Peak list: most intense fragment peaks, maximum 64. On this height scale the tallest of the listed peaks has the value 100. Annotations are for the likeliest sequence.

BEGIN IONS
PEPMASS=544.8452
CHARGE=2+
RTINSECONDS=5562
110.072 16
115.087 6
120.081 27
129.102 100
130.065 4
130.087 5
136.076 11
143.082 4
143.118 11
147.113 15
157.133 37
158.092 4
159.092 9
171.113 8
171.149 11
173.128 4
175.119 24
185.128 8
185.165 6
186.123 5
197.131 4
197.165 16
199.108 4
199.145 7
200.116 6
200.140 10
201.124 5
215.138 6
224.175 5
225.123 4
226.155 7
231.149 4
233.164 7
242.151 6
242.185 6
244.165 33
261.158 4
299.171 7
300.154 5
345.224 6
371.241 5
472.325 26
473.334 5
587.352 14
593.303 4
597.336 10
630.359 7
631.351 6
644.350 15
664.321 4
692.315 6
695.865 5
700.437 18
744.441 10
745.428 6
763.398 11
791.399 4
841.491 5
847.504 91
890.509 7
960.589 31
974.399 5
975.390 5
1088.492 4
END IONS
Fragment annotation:
  175.12 y(1) +R
  472.33 y(4) +ALL
  587.35 y(5) +D
  700.44 y(6) +L
  847.50 y(7) +F
  960.59 y(8) +I
  242.19 b(2) +KI
  158.09 y(1)-NH3
  224.18 b(2)-H2O
  371.24 b(3)-H2O
  300.15 internal-LDA
  120.08 imm F
Putative peptide: KIFLDALLR 99%
PTMs: none
Elemental formula: C52H89N13O12
Bond coverage: 6 of 8
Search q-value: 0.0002
Protein: Apolipophorin (GEV33_014302, A0A8J6LD42)
Measured neutral mass: 1087.676 Da
Order taken from the database: A6-L8

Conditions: Biological source: Tenebrio molitor. Conditions of this sample: material: ovary; time: 1 days post-eclosion. Proteins were proteolysed with trypsin. Fragmentation: HCD; instrument: Q Exactive HF.